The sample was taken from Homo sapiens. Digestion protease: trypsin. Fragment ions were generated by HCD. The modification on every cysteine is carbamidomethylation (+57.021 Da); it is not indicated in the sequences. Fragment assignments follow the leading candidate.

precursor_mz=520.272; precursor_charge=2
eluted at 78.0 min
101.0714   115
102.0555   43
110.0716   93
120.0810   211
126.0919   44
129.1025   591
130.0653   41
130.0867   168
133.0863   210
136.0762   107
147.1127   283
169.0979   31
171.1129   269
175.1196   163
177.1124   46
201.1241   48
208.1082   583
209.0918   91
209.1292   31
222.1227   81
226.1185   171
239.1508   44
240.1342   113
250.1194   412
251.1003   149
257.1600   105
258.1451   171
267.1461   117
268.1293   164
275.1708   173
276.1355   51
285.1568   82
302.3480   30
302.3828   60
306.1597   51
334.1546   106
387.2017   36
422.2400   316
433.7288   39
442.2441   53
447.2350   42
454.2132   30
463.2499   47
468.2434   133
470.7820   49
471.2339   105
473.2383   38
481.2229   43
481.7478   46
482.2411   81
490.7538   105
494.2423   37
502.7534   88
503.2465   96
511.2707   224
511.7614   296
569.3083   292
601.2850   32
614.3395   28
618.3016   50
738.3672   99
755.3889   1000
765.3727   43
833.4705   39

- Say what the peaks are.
  101.0714 is imm Q, 120.0810 is imm F, 129.1025 is y1-H2O, 130.0867 is y1-NH3, 147.1127 is y1, 257.1600 is a2, 258.1451 is y2-NH3, 267.1461 is b2-H2O, 268.1293 is b2-NH3, 275.1708 is y2, 276.1355 is int. FQ, 285.1568 is b2, 306.1597 is int. WF-CO, 334.1546 is int. WF, 422.2400 is y3, 433.7288 is y6-NH3++, 442.2441 is y6++, 454.2132 is b3-NH3, 471.2339 is b3, 481.2229 is int. WFF, 511.2707 is precursor-H2O++, 511.7614 is precursor-NH3++, 569.3083 is y4, 618.3016 is b4, 738.3672 is y5-NH3, 755.3889 is y5, 765.3727 is b5

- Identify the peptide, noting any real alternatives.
  [+42.0106]-NKWFFQK
Assignment confidence: 99%

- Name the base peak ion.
  That's y5 at m/z 755.3889, in other words the last 5 residues (WFFQK), charge 1+.